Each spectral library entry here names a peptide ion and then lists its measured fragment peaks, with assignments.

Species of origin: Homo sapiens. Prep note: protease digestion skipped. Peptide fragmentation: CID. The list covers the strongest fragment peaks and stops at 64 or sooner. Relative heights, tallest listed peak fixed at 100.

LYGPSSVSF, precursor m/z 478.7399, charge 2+
151.034 4
163.112 5
166.086 36 y1
178.268 4
185.164 6
187.108 4 int SV
207.112 5
213.160 5
235.107 5 y2-H2O
247.144 3
249.159 6 a2
253.118 93 y2
277.154 5 b2
279.137 4
311.105 5
317.181 3
321.674 3
334.175 5 b3
352.186 36 y3
365.190 3
396.199 5
399.172 3
412.246 9
412.747 45
419.225 3
425.216 3
429.214 3
429.739 9
438.317 5
439.218 22 y4
439.319 5
443.190 8
443.227 9
446.295 5
456.219 4
460.267 3
460.306 3
460.728 51
461.282 7
489.274 6
490.278 6
518.260 25 b5
526.250 3 y5
554.779 11
587.283 5 b6-H2O
605.292 37 b6
606.404 3
623.304 6 y6
627.305 16
640.334 4
642.346 4
662.312 5 y7-H2O
668.339 3
676.448 4
677.451 9
680.321 5 y7
686.350 13 b7-H2O
704.361 100 b7
710.419 6
743.502 21
755.373 5
773.381 18 b8-H2O
791.393 75 b8
858.470 6
Estimated probability: 0.99

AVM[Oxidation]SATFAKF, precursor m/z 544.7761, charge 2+
151.034 6
166.086 20 y1
171.113 6 b2
182.129 9
200.139 7 int AK
210.124 8
277.154 5 y2-NH3
294.181 55 y2
318.148 24 b3
323.207 7
324.191 7
342.239 9
347.207 10 y3-H2O
365.218 15 y3
405.179 6 b4
407.228 24
409.282 8
422.198 6
436.291 12
437.274 40
441.180 6
448.255 8 int TFAK
450.717 36 y8-H2O(2+)
453.230 9 b9-H2O(2+)
458.206 25 b5-H2O
459.723 81 y8(2+)
461.752 6
462.236 47 b9(2+)
469.731 6
475.758 9
476.217 17 b5
478.743 18
508.351 6
509.255 5 y9(2+)
512.286 24 y4
512.776 9 parent-CH4SO(2+)
517.277 22
518.259 35
521.770 7
526.272 12
559.253 10 b6-H2O
577.264 23 b6
613.335 56 y5
634.356 26
663.418 11
684.371 16 y6
688.313 5
688.377 7
706.322 16 b7-H2O
724.333 15 b7
746.337 13
747.440 22
753.365 6
759.350 11
763.421 6
771.403 75 y7
777.360 69 b8-H2O
795.370 100 b8
825.473 7
827.466 6
860.523 38
900.427 13 y8-H2O
918.438 69 y8
923.463 69 b9
Estimated probability: 0.99

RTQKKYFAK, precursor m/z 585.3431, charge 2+
163.359 2
165.382 2
178.266 17
208.649 2
219.733 2
283.144 5 int YF-CO
297.698 3
311.138 3 int YF
365.217 5 y3
394.233 3 b6-H2O(2+)
403.237 4 b6(2+)
468.260 3 b7-NH3(2+)
471.922 3
472.906 3
476.772 14 b7(2+)
489.928 5
498.294 9
503.285 15 b8-H2O(2+)
503.779 14 b8-NH3(2+)
512.289 100 b8(2+)
514.308 11 b4
521.295 96
528.279 16 y4
536.790 10
567.331 14 int KKYF
567.825 23
568.884 11
622.982 3
625.378 4 b5-NH3
642.403 23 b5
658.123 3
713.444 3
783.675 3
787.461 8 b6-H2O
788.448 3
805.465 11 b6
918.458 3
940.852 3
952.533 20 b7
1023.571 19 b8
1041.580 9
1099.675 3
Estimated probability: 0.99

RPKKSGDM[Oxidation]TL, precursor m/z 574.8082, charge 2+
178.262 1
178.271 2
254.160 5 b2
362.173 3 y3-H2O
380.184 2 y3
382.255 2 b3
426.736 5
449.730 2 b8-H2O(2+)
458.736 4 b8(2+)
468.256 3
477.260 10
486.266 2
500.254 6 b9-H2O(2+)
509.260 8 b9(2+)
510.350 3 b4
517.266 4
518.266 6
524.796 4
533.802 27
541.806 4
542.308 26
542.808 100 parent-CH4SO(2+)
545.282 2
556.796 5
759.402 2
767.355 3 y7
769.430 11 b7
895.451 4 y8
992.503 2 y9
Estimated probability: 0.99